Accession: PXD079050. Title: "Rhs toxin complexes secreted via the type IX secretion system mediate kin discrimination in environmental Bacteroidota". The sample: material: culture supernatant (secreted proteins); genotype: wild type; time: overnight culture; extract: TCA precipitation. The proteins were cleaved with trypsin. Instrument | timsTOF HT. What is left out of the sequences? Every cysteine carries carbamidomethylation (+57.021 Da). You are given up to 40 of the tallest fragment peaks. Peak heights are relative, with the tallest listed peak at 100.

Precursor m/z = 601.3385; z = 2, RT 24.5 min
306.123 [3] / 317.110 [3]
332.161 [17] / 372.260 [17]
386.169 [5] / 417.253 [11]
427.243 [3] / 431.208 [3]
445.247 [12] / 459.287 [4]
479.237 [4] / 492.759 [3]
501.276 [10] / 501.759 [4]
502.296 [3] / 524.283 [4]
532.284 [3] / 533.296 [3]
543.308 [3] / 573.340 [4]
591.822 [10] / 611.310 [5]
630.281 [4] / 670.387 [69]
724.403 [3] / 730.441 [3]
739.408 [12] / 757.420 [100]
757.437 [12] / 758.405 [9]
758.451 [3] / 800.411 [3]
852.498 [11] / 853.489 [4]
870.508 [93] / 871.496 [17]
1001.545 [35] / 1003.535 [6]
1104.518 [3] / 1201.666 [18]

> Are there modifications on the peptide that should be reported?
No, there is none to report.

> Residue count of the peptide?
The peptide has 11 residues.

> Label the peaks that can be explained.
372.26,y3 +PKK
459.29,y4 +S
573.34,y5 +N
670.39,y6 +P
757.42,y7 +S
870.51,y8 +L
1001.55,y9 +M
501.28,y9++
332.16,b3 +SLM
445.25,b4 +L
532.28,b5 +S
739.41,y7-H2O
852.50,y8-H2O
853.49,y8-NH3
492.76,y9-NH3++
427.24,b4-H2O
417.25,a4
1201.67,precursor
386.17,SPNS internal
524.28,PNSPK internal

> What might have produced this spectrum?
SLMLSPNSPKK
How sure: 99%

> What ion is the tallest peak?
m/z 757.420 is identified as y7, representing the last 7 residues (SPNSPKK), charge 1+.

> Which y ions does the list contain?
y3, y4, y5, y6, y7, y8 and y9.

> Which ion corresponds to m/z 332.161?
The peak at m/z 332.161 comes from b3, that is, the first 3 residues (SLM), charge 1+.